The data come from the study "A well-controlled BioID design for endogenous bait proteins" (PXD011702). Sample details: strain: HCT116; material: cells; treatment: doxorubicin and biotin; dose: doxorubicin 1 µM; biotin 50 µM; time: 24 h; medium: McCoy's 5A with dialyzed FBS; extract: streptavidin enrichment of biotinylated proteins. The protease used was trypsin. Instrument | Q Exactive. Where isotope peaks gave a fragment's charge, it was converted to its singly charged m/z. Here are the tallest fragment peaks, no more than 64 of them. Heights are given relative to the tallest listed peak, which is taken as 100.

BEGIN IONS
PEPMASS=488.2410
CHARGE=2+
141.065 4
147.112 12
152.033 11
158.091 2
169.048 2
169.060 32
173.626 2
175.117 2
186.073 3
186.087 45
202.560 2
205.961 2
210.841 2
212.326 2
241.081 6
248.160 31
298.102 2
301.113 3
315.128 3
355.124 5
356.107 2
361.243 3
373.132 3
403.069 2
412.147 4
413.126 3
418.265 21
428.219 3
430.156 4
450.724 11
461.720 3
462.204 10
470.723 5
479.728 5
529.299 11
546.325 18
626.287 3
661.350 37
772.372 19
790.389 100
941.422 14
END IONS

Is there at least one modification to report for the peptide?
The answer is no.

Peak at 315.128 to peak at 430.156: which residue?
Subtraction gives 115.028, which matches the residue mass of aspartate (D) (115.027).

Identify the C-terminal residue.
It is lysine (K).

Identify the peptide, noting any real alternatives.
* GQEDQGLTK - near certain, 99%

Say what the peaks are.
147.112 -> y1, 158.091 -> a2, 169.060 -> b2-NH3, 186.087 -> b2, 248.160 -> y2, 298.102 -> b3-NH3, 301.113 -> int(DQG), 315.128 -> b3, 355.124 -> int(QED-H2O), 361.243 -> y3, 373.132 -> int(QED), 412.147 -> b4-H2O, 413.126 -> b4-NH3, 418.265 -> y4, 430.156 -> b4, 450.724 -> y8-H2O^2, 479.728 -> parent-NH3^2, 529.299 -> y5-NH3, 546.325 -> y5, 661.350 -> y6, 772.372 -> y7-H2O, 790.389 -> y7

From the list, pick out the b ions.
b2, b3 and b4.

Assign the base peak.
The peak at m/z 790.389 is assigned to y7, which represents the last 7 residues (EDQGLTK), charge 1+.

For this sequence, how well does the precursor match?
The calculated value is m/z 488.2407, and the resulting error is +0.6 ppm.